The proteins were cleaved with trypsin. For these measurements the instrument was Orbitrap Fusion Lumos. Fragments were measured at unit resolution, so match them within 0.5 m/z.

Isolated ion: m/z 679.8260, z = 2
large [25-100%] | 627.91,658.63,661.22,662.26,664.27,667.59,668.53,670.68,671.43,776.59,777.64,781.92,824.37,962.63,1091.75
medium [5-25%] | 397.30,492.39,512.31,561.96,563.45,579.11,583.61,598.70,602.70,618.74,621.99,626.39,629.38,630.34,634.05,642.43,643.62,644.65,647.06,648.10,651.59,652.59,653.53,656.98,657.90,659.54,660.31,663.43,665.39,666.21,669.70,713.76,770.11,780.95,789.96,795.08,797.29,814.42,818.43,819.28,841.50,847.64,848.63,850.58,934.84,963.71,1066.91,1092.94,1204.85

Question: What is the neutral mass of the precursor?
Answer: 1357.637 Da. Working: subtract the proton mass 1.00728 from the m/z, then multiply by 2.

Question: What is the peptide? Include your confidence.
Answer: GPLEDAVNASEEK [almost certain, 99%]

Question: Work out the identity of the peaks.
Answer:
* 397.30 = b4
* 492.39 = y4
* 512.31 = b5
* 563.45 = y5
* 583.61 = b6
* 651.59 = y12^2
* 670.68 = precursor-H2O^2
* 776.59 = y7
* 847.64 = y8
* 848.63 = y8+i
* 850.58 = b9-NH3
* 962.63 = y9
* 963.71 = y9+i
* 1091.75 = y10
* 1092.94 = y10+i
* 1204.85 = y11

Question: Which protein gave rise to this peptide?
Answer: BURP domain-containing protein (SELMODRAFT_440226, D8R9B6), residues 1144 to 1156; number of other genes with the same peptide: 1.